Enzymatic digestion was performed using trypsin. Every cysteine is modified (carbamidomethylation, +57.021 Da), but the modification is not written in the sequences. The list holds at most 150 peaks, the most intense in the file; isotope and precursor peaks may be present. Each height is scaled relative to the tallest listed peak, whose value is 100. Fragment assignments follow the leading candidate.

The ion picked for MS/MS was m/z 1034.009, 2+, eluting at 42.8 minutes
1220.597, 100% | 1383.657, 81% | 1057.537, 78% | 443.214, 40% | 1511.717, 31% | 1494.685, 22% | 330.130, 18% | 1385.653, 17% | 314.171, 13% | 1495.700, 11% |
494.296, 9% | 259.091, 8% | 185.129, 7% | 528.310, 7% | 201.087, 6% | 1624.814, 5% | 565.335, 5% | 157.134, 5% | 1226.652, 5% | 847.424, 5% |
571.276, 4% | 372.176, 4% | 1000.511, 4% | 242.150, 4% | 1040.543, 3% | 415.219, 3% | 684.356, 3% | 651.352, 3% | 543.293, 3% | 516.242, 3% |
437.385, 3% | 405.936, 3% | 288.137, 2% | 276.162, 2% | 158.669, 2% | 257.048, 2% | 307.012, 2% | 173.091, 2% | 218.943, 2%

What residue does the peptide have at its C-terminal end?
K, that is, lysine.

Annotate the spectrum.
494.296 (y(4)), 565.335 (y(5) +A), 1000.511 (y(9)), 1057.537 (y(10) +G), 1220.597 (y(11) +Y), 1383.657 (y(12) +Y), 1511.717 (y(13) +Q), 1624.814 (y(14) +L), 185.129 (b(2) +IA), 314.171 (b(3) +E), 443.214 (b(4) +E), 684.356 (b(6) +LQ), 847.424 (b(7) +Y), 1494.685 (y(13)-NH3), 157.134 (a(2)), 415.219 (a(4)), 173.091 (int AE-CO), 201.087 (int AE), 242.150 (int LQ), 259.091 (int EE), 330.130 (int AEE), 372.176 (int EEL), 1495.700 (y(13)-NH3 isotope)

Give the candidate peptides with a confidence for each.
IAEELQYYGSNSFASFIK (firm)

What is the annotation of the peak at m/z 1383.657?
Ion: y(12). m/z: 1383.657. Corresponds to the last 12 residues (YYGSNSFASFIK), charge 1+.

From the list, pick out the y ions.
y4, y5, y9, y10, y11, y12, y13 and y14.